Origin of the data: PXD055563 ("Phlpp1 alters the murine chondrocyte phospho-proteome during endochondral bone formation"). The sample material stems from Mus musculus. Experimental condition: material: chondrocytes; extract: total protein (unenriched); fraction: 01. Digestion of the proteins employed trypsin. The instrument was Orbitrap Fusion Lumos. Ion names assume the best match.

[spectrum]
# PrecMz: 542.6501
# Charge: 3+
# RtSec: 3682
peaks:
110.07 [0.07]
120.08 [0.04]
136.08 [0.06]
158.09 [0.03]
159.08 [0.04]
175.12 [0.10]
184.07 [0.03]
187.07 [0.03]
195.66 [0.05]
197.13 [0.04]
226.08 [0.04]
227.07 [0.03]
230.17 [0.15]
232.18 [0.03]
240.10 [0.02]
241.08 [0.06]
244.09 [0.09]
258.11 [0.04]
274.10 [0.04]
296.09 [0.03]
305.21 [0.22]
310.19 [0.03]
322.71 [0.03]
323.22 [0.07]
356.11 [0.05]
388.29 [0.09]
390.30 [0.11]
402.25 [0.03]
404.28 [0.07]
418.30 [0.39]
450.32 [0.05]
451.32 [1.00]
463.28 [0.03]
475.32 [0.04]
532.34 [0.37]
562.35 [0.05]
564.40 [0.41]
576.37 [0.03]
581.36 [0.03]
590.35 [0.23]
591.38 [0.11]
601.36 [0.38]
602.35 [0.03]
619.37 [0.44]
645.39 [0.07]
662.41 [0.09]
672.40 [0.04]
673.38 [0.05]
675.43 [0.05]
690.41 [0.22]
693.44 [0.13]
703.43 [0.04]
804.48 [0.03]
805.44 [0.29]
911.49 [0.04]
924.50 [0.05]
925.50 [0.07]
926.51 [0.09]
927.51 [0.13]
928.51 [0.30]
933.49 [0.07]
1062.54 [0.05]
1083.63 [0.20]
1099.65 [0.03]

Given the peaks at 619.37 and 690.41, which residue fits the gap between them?
Delta = 71.04; match: alanine (A) (residue mass 71.04).

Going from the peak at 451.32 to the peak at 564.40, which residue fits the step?
Between the peaks lies a gap of 113.08, matching leucine or isoleucine (L/I), for which the residue mass is 113.08.

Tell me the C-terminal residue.
K (lysine).

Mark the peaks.
451.32 (y1); 564.40 (y2); 693.44 (y3); 418.30 (b1); 532.34 (b2); 619.37 (b3); 690.41 (b4); 805.44 (b5); 933.49 (b6); 1062.54 (b7); 675.43 (y3-H2O); 804.48 (y4-NH3); 402.25 (y4-H2O 2+); 601.36 (b3-H2O); 602.35 (b3-NH3); 672.40 (b4-H2O); 673.38 (b4-NH3); 390.30 (a1); 591.38 (a3); 662.41 (a4); 159.08 (internal SA); 187.07 (internal AD); 240.10 (internal QE-H2O); 244.09 (internal DQ); 258.11 (internal QE); 274.10 (internal SAD); 305.21 (tag ion)

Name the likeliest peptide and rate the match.
[TMTpro]-INSADQEIK[TMTpro] (confident, 99%)

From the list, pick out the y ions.
y1, y2 and y3.